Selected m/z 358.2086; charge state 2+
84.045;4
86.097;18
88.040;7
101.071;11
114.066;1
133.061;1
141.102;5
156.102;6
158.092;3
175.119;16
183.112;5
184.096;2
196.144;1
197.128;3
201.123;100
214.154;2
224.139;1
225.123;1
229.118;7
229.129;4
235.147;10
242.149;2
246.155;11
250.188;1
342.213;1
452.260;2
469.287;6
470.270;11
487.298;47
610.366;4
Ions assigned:
175.119,y1+
246.155,y2+
487.298,y5+
229.118,b2+
158.092,y1-NH3+
229.129,y2-NH3+
342.213,y3-NH3+
88.040,a1+
201.123,a2+
242.149,internal IGA
86.097,imm. L/I
Ranking: {"DIGAIAR": "35%", "DLGALAR": "35%"}
I/L variants: identical fragment masses.
Measured neutral mass: 714.403 Da

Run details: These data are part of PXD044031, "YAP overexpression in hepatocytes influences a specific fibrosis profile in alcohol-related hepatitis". Source organism: Homo sapiens. The sample: material: liver tissue; extract: insoluble fraction (RIPA pellet re-extraction). The protease used was trypsin. Instrument: Q Exactive Plus (fragmentation by HCD).